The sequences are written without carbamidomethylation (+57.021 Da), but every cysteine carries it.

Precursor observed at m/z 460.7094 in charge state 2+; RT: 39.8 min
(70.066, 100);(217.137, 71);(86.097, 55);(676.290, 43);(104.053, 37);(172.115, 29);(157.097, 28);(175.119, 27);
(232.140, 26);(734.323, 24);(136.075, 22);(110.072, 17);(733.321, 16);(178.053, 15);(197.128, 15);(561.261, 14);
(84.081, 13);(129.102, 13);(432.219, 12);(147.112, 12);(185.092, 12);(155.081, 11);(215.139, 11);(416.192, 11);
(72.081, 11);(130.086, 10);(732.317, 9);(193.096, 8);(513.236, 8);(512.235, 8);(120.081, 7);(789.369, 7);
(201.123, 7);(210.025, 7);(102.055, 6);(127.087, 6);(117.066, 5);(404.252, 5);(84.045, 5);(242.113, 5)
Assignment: MIDEAADR
Posterior probability: 99%
Elemental formula: C36H61N11O15S
Calculated monoisotopic mass: 919.4069 Da
Precursor error: -2.9 ppm
Bonds covered: 5 of 7
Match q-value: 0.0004
Peak annotations: 84.05 [imm(E-H2O)], 86.10 [imm(L/I)], 102.06 [imm(E)], 104.05 [imm(M)], 175.12 [y1], 217.14 [a2], 432.22 [y4], 561.26 [y5], 676.29 [y6], 789.37 [y7]

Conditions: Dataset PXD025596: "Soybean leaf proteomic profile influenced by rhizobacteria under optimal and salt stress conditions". The specimen is from Glycine max. Conditions of this sample: material: leaf; setting: growth chamber, vermiculite; time: 28 days after planting. Enzyme: trypsin. MS/MS acquired on Q Exactive HF.